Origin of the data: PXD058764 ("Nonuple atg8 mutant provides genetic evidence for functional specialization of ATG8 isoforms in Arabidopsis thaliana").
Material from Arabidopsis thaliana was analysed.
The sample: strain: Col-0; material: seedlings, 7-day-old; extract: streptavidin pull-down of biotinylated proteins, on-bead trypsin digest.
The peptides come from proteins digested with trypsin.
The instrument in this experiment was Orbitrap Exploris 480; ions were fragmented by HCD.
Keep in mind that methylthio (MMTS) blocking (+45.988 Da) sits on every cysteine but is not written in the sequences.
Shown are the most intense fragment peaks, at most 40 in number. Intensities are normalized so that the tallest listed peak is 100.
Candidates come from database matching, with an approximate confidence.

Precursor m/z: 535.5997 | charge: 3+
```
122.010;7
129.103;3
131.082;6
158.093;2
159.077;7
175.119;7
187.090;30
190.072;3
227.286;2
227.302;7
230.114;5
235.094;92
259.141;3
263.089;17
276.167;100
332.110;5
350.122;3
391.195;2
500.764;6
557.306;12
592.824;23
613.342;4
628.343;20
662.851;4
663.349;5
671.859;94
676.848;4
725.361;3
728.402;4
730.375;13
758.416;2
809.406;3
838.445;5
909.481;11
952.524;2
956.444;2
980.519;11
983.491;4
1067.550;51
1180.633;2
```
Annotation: 276.167 is y2, 671.859 is y12²⁺, 235.094 is a2, 1067.550 is b10-H2O, 592.824 is y10²⁺, 628.343 is y11²⁺, 263.089 is b2, 730.375 is y6, 557.306 is y9²⁺, 175.119 is y1, 159.077 is int(SA), 122.010 is a1, 500.764 is y8²⁺, 131.082 is int(SA-CO), 332.110 is b3-H2O, 230.114 is int(SAA), 663.349 is y12-NH3²⁺, 983.491 is y8-NH3, 728.402 is y13²⁺, 662.851 is y12-H2O²⁺, 350.122 is b3, 259.141 is y2-NH3, 391.195 is y3, 158.093 is y1-NH3
Possible sequences: {"CLSAALNRPLEDTR": 0.99}
Mods: only the fixed ones | Elemental formula: C65H113N21O22S2 | Calculated mass: 1603.7810 Da | Intensity explained: 84% | Backbone bonds with an ion: 10 of 13 | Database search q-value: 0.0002 | Termini: one end was not made by the enzyme | Stretches of unproven order: N7-R8, P9-E11